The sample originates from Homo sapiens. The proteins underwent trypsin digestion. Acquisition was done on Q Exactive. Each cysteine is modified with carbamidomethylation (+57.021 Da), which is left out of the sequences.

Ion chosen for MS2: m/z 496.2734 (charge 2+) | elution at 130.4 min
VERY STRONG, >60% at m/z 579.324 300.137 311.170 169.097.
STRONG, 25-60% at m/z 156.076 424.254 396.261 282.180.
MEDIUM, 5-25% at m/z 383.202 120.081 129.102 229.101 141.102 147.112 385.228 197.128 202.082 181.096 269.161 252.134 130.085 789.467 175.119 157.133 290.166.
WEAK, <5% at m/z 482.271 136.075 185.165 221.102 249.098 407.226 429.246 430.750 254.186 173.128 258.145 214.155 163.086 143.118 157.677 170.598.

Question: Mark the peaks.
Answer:
579.324 → y5
300.137 → b3
311.170 → internal PVN
156.076 → y1
424.254 → internal IPVN
282.180 → internal PAI
383.202 → y3
229.101 → b2
269.161 → y2
290.166 → y5^2
482.271 → y4
430.750 → y8^2

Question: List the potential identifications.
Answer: MPAIPVNIH - confident, 99%

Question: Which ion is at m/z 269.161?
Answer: The signal at m/z 269.161 corresponds to y2, namely the last 2 residues (IH), charge 1+.

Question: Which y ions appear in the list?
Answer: y1, y2, y3, y4, y5 and y8.

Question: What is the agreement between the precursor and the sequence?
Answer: m/z (calc) = 496.2733; error = +0.2 ppm.